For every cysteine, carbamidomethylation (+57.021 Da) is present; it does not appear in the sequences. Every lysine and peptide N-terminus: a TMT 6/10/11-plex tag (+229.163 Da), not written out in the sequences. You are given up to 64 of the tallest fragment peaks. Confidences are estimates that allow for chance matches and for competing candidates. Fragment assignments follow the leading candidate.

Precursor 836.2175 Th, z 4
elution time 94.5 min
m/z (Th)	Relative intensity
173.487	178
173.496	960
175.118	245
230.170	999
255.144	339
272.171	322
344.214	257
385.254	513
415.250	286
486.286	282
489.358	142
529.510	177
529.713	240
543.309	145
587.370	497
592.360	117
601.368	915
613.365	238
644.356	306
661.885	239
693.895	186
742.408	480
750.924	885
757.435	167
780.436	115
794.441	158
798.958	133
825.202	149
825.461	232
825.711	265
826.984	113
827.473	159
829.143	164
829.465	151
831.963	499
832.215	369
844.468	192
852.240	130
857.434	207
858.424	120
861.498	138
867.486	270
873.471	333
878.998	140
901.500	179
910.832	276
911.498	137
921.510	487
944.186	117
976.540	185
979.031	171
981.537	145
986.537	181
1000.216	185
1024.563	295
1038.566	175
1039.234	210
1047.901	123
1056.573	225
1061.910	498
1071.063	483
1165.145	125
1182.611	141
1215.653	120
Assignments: y1 +R (175.12) | y2 +P (272.17) | y3 +L (385.25) | y5 +VE (613.37) | y6 +E (742.41) | y7 +D (857.43) | y10^2+ +TAK (693.90) | y12^2+ +PI (798.96) | y13^2+ +G (827.47) | y15^2+ +ST (921.51) | y16^2+ +D (979.03) | y18^2+ +PS (1071.06) | y24^3+ (976.54) | y25^3+ +A (1000.22) | b1 +N (344.21) | b2 +A (415.25) | b3 +A (486.29) | b4 +G (543.31) | b5 +T (644.36) | b6 +I (757.44) | b7 +S (844.47) | b8^2+ +K (601.37) | b11^2+ +PSD (750.92) | b12^2+ +S (794.44) | b14^2+ +TG (873.47) | b19^3+ (829.14) | b20^3+ +D (867.49) | b23^3+ +EVE (986.54) | b25^3+ +LP (1056.57) | y2-17 (255.14) | b8-18^2+ (592.36) | parent-17^4+ (831.96) | cleaved tag (230.17) | parent-17^4+ iso1 (832.22)
Potential peptides:
#1 NAAGTISKPSDSTGPITAKDEVELPR (confidence 0.99)
Molecular formula: C136[13C]12H248N35[15N]3O48
Monoisotopic mass: 3340.8447 Da
Precursor error: -1.1 ppm
Matched intensity: 63%
Backbone bonds with an ion: 20 of 25
Measured neutral mass: 3340.841 Da

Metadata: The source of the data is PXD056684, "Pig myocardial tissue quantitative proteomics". Sample: Sus scrofa domesticus. Sample details: strain: Large White; material: myocardial tissue. Protease for the digest: trypsin. Fragmentation by HCD; spectra measured on Orbitrap Fusion.